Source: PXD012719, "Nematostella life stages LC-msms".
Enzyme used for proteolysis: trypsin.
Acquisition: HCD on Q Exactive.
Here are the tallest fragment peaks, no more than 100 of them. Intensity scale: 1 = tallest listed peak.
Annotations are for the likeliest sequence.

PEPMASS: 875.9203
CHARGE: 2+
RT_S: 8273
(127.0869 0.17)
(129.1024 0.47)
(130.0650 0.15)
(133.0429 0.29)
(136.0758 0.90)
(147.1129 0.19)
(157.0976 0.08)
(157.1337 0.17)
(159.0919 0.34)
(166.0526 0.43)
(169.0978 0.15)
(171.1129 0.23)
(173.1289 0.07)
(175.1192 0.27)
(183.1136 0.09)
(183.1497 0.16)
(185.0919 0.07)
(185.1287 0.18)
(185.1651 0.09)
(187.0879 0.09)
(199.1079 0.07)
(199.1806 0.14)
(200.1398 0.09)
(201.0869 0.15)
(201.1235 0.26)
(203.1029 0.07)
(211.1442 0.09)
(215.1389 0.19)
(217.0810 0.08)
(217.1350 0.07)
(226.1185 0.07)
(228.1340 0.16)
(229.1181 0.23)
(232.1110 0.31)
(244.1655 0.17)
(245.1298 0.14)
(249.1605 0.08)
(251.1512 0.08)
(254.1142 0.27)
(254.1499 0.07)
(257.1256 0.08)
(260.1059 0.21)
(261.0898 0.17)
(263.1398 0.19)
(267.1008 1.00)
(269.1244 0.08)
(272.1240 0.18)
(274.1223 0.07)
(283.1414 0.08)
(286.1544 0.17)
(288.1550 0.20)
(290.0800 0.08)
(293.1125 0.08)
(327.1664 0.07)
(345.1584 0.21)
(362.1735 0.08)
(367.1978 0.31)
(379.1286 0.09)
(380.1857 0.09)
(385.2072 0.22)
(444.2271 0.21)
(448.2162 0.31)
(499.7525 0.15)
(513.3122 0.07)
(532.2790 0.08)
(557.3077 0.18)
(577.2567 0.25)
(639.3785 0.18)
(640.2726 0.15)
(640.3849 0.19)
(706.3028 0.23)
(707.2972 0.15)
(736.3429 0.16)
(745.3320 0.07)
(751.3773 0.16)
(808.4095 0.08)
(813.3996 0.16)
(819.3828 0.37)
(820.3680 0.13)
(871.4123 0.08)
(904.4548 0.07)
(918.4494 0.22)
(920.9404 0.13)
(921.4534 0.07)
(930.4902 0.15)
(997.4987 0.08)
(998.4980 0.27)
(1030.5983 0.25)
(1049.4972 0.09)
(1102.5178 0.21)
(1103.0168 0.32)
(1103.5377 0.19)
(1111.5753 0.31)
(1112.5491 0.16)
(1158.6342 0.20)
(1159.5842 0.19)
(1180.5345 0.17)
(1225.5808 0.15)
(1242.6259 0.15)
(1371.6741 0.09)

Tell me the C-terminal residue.
Methionine (M)

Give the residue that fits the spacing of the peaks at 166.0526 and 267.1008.
The interval measures 101.0482 and matches threonine (T), residue mass 101.0477.

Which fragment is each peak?
166.0526 (y1), 203.1029 (y2-CH4SO), 226.1185 (b2-NH3), 267.1008 (y2), 362.1735 (y3-H2O), 380.1857 (y3), 499.7525 (b9++), 640.2726 (y5), 813.3996 (b7), 998.4980 (b9), 1111.5753 (b10), 1225.5808 (b11-NH3), 1242.6259 (b11), 1371.6741 (b12)

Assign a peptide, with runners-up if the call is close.
KNENDIVNAIMELTM[Oxidation], secure
Probably co-isolated: C[Carbamidomethyl]VQELDVPHFHHELVYEAIMMVLEEGSER (4+, m/z 874.91): 175.1192 (y1), 260.1059 (b2), 448.2162 (y4), 577.2567 (y5), 706.3028 (y6), 819.3828 (y7), 1049.4972 (y9), 1180.5345 (y10)